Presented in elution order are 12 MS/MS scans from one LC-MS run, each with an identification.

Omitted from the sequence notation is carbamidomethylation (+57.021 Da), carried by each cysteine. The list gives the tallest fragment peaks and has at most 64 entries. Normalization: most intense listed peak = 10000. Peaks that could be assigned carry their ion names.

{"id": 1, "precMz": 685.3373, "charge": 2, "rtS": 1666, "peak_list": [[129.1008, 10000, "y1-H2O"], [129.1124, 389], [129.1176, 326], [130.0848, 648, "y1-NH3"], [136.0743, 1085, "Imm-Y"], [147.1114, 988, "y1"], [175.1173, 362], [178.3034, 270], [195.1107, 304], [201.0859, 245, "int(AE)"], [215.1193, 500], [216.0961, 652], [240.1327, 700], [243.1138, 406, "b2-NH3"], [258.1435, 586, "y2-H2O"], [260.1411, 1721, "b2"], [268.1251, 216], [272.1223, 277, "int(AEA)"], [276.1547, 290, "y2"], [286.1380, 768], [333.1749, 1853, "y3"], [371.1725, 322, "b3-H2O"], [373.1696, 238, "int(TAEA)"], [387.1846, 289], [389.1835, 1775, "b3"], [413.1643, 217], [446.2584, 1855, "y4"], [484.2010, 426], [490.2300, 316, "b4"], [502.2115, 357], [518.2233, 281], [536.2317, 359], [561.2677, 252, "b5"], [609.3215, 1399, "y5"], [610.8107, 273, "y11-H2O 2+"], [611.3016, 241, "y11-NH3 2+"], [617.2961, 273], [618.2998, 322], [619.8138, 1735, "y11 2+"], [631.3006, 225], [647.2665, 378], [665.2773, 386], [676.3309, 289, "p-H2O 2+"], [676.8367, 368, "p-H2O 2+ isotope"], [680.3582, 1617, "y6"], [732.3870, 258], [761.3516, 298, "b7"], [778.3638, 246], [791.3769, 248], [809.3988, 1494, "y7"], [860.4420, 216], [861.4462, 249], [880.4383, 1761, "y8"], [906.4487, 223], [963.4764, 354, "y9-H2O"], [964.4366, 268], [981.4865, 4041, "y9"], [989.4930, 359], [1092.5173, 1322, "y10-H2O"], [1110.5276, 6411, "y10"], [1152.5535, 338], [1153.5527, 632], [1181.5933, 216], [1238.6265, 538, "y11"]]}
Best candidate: MKETAEAYLGEK
P(correct): 99%
Next best: none found

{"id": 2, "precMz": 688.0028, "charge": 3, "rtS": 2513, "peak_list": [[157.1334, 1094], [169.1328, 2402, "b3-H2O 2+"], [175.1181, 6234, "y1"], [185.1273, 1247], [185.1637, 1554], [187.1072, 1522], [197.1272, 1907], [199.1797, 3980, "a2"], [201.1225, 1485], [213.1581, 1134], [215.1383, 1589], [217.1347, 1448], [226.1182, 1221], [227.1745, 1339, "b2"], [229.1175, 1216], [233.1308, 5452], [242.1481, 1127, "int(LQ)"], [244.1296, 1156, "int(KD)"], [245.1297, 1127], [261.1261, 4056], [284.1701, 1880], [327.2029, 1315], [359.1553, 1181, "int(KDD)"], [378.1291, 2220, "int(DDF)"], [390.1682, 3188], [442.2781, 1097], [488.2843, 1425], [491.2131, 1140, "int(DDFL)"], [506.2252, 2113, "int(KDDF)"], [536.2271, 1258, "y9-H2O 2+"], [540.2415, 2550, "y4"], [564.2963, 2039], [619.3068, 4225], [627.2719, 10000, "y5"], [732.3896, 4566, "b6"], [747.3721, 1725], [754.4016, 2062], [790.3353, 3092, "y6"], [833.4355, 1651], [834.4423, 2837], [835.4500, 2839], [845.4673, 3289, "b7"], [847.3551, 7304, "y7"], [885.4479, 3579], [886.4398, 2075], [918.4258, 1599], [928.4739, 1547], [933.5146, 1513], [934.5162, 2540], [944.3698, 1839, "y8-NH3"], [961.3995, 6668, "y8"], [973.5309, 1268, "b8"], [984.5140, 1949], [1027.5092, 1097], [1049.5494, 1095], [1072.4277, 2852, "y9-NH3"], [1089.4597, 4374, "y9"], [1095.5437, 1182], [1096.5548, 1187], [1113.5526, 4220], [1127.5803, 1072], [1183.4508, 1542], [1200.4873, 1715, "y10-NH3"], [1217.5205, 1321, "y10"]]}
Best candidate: LIKDDFLQQNGYSSYDR
P(correct): 99%
Next best: none found

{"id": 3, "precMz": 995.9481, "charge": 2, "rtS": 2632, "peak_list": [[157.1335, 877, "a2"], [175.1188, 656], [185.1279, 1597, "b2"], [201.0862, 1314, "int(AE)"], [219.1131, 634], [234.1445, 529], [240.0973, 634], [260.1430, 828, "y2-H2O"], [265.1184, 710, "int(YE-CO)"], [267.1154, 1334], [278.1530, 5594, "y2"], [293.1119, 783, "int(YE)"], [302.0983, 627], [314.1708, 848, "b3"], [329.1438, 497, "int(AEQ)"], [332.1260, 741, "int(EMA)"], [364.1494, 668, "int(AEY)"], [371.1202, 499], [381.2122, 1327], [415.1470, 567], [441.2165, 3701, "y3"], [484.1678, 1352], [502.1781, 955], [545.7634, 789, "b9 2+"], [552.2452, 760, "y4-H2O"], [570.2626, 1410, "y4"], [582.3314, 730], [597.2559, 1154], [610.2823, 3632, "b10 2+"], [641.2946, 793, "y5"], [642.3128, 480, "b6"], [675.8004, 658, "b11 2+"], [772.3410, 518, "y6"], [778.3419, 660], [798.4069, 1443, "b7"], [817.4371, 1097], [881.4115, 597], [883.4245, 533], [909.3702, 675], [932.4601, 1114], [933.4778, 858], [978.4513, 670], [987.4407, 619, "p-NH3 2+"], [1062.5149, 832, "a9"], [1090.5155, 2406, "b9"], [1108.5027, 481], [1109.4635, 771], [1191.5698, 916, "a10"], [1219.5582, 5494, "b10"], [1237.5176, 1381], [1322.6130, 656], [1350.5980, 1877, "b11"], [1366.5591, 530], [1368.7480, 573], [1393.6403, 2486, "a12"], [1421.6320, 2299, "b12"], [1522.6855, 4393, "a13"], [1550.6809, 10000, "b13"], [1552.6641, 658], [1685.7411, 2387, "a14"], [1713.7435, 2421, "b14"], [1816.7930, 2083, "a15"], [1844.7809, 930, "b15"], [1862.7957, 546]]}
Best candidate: LAEQAERYEEMAEYMK
P(correct): 99%
Next best: none found

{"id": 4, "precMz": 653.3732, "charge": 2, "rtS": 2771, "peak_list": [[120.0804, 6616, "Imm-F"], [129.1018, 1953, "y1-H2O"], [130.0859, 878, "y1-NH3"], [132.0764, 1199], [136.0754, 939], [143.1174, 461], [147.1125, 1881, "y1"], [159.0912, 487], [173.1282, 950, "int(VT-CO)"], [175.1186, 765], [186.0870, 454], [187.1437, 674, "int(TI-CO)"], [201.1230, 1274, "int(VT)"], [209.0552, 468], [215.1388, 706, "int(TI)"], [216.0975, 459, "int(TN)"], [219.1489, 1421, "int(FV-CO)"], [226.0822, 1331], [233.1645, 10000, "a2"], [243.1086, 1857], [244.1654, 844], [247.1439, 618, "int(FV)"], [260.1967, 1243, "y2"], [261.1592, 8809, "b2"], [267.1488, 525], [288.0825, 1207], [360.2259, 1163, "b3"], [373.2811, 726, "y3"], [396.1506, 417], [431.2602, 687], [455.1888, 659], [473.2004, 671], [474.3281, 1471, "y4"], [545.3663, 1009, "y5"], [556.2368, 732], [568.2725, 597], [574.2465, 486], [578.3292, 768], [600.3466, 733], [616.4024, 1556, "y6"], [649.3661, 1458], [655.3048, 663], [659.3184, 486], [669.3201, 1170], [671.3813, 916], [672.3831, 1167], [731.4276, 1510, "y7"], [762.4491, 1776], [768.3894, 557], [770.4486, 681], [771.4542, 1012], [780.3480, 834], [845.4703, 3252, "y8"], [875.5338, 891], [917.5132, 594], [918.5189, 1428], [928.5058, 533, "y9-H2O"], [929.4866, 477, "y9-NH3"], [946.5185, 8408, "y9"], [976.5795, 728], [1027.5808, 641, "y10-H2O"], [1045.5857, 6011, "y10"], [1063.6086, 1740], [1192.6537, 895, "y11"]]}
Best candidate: LFVTNDAATIIK
P(correct): 99%
Next best: none found

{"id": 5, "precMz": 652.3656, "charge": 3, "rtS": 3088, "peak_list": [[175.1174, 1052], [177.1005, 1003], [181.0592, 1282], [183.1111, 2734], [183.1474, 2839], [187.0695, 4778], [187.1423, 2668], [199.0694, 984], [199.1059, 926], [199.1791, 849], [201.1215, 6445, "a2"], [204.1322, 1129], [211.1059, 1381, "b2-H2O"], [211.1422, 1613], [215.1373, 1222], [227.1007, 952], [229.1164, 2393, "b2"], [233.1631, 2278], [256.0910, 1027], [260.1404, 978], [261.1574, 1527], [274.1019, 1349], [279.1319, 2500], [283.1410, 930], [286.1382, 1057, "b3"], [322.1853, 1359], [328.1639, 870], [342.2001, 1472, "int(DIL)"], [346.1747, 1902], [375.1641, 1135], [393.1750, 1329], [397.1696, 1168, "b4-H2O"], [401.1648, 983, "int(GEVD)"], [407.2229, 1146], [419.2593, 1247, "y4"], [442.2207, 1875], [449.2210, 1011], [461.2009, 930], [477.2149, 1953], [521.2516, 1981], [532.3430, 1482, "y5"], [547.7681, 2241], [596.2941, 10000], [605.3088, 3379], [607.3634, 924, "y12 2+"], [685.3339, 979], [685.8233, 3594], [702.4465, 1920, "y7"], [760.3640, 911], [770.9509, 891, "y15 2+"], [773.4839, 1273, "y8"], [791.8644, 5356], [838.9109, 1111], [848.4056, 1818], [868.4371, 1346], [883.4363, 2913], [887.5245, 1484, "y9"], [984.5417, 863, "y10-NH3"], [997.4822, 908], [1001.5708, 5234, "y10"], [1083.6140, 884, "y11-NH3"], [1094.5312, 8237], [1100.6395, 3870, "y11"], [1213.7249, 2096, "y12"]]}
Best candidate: EVGEVDILVNNAGILSGKK
P(correct): 99%
Next best: none found
Probable second peptide in the scan: LPPEYAIWMGK (2+, m/z 652.84): 204.13 = y2 | 211.14 = b2 | 521.25 = y4 | 868.44 = y7 | 997.48 = y8 | 1094.53 = y9

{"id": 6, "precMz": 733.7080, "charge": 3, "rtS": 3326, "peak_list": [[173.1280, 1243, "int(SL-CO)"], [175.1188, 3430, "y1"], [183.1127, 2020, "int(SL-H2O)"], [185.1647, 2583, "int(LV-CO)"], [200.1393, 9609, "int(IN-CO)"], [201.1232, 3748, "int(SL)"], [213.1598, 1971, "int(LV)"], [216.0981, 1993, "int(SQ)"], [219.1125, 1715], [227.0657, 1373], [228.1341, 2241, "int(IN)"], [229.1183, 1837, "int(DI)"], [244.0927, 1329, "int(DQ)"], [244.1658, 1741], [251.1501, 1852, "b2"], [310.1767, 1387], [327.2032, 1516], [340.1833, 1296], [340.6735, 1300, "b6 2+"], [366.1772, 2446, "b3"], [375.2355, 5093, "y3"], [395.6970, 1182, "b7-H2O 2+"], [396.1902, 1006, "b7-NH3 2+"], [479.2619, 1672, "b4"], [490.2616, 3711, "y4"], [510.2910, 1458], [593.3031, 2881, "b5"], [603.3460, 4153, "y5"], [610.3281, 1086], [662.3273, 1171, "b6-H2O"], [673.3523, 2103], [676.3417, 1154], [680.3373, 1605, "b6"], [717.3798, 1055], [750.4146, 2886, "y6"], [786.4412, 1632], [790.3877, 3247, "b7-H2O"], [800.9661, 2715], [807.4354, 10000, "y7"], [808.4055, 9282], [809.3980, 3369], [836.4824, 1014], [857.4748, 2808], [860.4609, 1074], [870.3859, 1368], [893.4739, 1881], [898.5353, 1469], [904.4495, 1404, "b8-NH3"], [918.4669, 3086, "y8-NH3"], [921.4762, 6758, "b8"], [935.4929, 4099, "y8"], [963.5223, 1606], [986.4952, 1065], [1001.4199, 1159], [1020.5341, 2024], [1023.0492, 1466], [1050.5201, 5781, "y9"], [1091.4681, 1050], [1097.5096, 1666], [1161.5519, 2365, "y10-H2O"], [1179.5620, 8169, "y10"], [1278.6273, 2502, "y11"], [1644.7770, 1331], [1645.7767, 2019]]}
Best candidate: LHDINSQLVEDQGFLDSLR
P(correct): 99%
Next best: none found

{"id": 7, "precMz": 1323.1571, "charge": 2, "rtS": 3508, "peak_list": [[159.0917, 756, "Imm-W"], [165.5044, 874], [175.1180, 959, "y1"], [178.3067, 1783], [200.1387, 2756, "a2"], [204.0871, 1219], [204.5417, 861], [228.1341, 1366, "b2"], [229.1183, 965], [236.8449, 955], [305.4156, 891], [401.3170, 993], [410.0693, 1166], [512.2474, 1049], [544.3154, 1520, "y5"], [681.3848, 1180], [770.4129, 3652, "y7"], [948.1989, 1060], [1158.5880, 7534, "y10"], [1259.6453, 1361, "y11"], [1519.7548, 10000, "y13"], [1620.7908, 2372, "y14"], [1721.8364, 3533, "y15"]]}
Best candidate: NILENPGWTTPYTPYQPELAQGR
P(correct): 90%
Next best: none found

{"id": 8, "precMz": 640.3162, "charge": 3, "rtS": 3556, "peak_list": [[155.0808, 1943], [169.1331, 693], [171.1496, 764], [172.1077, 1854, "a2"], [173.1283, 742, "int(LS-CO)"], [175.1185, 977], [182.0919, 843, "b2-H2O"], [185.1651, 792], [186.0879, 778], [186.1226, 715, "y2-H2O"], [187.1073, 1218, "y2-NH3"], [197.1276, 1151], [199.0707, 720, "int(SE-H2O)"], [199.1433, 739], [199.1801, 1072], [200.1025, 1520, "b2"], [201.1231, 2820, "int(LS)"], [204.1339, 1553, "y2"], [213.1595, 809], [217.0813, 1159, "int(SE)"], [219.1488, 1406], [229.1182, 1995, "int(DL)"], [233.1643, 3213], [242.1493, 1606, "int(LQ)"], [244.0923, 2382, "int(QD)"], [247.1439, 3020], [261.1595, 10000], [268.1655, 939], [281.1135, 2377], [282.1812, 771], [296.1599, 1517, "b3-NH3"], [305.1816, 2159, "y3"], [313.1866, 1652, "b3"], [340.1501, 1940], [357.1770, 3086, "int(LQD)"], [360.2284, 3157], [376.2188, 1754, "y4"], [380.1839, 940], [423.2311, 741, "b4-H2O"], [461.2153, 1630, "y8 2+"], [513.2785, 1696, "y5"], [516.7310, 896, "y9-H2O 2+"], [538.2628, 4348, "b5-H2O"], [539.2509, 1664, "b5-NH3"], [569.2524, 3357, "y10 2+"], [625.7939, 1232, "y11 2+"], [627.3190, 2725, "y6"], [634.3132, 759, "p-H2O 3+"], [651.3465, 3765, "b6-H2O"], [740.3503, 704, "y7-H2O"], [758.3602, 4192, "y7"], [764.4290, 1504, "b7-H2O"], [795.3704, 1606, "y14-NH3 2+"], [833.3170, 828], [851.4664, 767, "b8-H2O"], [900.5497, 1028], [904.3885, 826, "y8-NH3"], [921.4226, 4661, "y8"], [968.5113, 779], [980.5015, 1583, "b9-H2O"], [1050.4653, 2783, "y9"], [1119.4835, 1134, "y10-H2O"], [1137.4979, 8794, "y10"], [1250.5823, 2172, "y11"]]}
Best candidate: QALQDLLSEYMNHATGK
P(correct): 99%
Next best: none found

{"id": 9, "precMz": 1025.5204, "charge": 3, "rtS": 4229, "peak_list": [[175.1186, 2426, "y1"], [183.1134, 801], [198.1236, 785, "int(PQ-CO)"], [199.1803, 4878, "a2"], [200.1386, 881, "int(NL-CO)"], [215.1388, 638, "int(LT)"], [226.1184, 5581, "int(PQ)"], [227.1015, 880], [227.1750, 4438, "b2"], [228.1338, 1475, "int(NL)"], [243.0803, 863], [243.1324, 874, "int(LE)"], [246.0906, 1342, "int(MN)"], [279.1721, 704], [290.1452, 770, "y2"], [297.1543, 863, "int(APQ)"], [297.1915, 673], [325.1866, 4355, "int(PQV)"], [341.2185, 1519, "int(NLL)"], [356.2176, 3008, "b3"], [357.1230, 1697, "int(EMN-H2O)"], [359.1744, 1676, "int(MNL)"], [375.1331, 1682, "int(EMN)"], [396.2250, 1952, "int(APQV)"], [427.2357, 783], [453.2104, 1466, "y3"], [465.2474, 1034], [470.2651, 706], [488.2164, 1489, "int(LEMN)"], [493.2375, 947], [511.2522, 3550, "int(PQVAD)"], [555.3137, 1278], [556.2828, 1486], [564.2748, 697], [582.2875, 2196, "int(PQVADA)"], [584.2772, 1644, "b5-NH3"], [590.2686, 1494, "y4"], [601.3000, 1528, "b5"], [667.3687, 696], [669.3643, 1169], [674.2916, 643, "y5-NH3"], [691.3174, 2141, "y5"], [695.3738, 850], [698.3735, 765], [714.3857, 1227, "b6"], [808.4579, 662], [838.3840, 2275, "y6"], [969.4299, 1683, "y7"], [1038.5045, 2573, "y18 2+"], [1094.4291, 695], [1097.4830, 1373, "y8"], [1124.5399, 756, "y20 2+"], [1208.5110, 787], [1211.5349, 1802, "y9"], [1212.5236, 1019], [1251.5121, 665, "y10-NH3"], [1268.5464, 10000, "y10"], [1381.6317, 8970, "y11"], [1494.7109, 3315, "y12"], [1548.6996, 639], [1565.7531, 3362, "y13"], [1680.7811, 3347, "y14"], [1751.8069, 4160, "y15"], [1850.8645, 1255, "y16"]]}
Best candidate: LLEMNLLTAPQVADAILGNQMFTHYDR
P(correct): 99%
Next best: none found

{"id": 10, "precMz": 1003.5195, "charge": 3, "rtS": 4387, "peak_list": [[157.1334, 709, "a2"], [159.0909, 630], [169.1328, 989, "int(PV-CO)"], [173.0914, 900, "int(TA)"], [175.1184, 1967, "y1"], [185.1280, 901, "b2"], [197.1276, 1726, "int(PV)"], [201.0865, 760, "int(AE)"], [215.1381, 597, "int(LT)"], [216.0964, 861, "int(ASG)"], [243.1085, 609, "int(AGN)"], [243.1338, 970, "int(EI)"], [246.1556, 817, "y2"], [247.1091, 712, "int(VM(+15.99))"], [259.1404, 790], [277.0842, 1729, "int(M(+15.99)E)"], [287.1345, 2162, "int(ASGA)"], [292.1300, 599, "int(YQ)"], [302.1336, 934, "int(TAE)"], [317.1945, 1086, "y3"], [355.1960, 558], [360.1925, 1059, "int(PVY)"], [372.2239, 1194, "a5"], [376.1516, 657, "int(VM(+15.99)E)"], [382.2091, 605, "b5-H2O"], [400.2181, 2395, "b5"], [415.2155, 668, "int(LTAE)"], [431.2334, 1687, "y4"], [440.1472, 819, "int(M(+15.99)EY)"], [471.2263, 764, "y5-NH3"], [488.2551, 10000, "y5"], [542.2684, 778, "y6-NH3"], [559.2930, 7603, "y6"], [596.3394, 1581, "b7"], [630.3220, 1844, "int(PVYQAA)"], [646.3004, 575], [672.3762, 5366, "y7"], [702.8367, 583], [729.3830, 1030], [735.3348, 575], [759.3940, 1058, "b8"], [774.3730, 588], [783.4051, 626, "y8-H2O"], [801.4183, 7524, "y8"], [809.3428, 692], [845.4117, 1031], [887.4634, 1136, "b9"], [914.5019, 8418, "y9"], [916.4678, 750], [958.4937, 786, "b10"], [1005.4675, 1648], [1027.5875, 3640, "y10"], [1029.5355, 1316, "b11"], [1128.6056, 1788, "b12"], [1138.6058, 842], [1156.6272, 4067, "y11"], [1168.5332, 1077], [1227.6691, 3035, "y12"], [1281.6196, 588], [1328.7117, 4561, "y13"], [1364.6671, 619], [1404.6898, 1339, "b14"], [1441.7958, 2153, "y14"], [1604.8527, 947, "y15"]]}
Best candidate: IASGAPVYQAAVM(+15.99)EYLTAEILELAGNAAR
P(correct): 99%
Next best: none found

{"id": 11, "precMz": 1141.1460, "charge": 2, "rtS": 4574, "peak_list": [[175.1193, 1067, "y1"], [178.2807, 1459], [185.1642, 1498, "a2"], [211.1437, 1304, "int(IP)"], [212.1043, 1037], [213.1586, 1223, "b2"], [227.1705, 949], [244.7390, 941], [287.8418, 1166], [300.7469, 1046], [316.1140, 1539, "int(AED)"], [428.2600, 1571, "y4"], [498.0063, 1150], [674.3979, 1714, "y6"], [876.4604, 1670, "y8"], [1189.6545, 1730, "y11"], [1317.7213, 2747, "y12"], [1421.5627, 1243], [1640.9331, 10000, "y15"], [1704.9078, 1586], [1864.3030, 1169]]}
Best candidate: LVAEDIPLLQSLLSDVFPGVR
P(correct): 90%
Next best: none found

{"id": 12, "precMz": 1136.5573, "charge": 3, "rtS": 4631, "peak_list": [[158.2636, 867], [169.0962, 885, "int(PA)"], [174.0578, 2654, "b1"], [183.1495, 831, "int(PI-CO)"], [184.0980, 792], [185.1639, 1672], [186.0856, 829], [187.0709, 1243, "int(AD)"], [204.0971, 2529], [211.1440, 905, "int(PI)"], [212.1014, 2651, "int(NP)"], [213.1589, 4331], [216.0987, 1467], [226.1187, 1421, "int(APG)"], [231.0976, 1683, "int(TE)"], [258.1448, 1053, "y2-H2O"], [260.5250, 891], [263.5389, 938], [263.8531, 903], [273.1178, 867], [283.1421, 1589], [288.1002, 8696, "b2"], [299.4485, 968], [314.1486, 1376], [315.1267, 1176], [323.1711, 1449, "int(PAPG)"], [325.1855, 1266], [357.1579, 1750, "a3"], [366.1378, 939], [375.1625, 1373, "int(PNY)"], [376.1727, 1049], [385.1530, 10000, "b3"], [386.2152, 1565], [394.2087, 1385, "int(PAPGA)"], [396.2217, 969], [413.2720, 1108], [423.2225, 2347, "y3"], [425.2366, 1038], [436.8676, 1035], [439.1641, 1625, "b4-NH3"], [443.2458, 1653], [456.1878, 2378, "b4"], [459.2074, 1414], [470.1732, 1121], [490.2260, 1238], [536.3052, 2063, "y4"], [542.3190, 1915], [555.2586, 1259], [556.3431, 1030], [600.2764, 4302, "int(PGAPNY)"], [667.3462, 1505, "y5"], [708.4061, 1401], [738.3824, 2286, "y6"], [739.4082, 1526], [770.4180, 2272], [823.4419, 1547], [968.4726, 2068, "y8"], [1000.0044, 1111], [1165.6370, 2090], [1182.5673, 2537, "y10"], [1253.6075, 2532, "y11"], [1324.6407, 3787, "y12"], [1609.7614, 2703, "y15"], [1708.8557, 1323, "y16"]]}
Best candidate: (+42.01)-MNPAPGAPNYPIASLYVGDLAADVTEAMLFEK
P(correct): 90%
Next best: none found

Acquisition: Experimental condition: organism: Dichocoenia stokesii; material: coral nubbin (tissue with skeleton). The proteins underwent trypsin digestion. The mass spectrometer used for acquisition was Orbitrap Fusion Lumos.